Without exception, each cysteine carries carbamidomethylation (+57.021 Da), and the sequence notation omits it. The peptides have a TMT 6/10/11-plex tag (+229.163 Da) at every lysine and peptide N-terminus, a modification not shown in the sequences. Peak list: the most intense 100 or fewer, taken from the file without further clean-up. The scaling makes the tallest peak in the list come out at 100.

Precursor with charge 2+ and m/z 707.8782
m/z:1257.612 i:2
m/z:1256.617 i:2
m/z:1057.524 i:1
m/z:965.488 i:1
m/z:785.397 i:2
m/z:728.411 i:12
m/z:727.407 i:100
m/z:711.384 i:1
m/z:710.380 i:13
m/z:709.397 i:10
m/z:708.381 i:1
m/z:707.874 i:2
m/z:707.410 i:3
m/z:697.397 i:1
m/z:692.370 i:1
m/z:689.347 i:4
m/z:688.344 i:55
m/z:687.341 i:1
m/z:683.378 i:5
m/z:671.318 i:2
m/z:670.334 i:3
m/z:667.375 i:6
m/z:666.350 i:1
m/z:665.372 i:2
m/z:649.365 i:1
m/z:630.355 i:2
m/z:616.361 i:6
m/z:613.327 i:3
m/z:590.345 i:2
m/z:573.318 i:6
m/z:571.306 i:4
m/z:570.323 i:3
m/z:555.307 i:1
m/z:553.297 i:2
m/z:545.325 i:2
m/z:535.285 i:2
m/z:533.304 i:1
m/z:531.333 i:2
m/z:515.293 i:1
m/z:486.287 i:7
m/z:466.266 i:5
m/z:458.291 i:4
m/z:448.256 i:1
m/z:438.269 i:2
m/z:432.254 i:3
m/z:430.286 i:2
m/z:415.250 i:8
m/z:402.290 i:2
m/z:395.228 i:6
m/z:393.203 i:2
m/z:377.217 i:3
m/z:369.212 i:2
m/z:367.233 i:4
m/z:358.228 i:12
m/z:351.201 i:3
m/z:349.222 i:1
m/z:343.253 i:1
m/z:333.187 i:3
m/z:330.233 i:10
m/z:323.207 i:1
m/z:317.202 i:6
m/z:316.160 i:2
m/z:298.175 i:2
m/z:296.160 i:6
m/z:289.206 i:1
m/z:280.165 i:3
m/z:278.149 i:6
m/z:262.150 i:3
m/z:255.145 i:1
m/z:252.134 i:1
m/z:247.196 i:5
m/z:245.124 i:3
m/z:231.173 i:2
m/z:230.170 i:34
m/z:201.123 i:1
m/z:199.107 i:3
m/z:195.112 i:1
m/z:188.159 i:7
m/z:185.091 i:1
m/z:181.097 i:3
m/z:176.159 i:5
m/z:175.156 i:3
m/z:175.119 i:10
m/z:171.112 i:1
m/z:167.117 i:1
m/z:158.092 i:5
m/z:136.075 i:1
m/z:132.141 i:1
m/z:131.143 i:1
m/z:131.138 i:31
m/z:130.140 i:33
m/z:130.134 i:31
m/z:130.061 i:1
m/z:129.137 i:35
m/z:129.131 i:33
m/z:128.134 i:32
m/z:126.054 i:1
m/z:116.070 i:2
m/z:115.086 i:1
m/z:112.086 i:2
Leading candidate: QGASDPPTVASR
Probability correct: 0.99
Formula: C56[13C]4H100N17[15N]O21
Monoisotopic mass: 1413.7415 Da
Precursor error: +0.2 ppm
Annotation: 175.119 is y1, 262.150 is y2, 333.187 is y3, 432.254 is y4, 533.304 is y5, 630.355 is y6, 727.407 is y7, 1057.524 is y11, 358.228 is b1, 415.250 is b2, 486.287 is b3, 573.318 is b4, 688.344 is b5, 785.397 is b6, 158.092 is y1-NH3, 245.124 is y2-NH3, 316.160 is y3-NH3, 515.293 is y5-H2O, 613.327 is y6-NH3, 710.380 is y7-NH3, 555.307 is b4-H2O, 670.334 is b5-H2O, 671.318 is b5-NH3, 965.488 is b8-H2O, 330.233 is a1, 458.291 is a3, 545.325 is a4, 707.874 is precursor 2+, 167.117 is internal-PP-CO, 171.112 is internal-VA, 181.097 is internal-PT-H2O, 195.112 is internal-PP, 199.107 is internal-PT, 201.123 is internal-TV, 278.149 is internal-PPT-H2O, 280.165 is internal-PTV-H2O, 296.160 is internal-PPT, 298.175 is internal-PTV, 369.212 is internal-PTVA, 395.228 is internal-PPTV, 466.266 is internal-PPTVA, 553.297 is internal-PPTVAS, 112.086 is immonium R-NH3, 230.170 is intact tag, 128.134 is tag reporter, 129.131 is tag reporter, 129.137 is tag reporter, 130.134 is tag reporter, 130.140 is tag reporter, 131.138 is tag reporter, 131.143 is tag reporter, 132.141 is tag reporter 13C, 231.173 is intact tag 13C, 689.347 is b5 13C, 708.381 is precursor 2+ 13C, 711.384 is y7-NH3 13C, 728.411 is y7 13C

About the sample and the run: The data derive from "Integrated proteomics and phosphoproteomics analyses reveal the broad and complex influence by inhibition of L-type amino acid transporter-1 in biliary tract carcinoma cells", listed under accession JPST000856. Derived from Homo sapiens. Experimental condition: strain: KKU-213; material: biliary tract cancer cells; extract: whole proteome. Proteolysis was carried out with trypsin. Spectrometer: Q Exactive.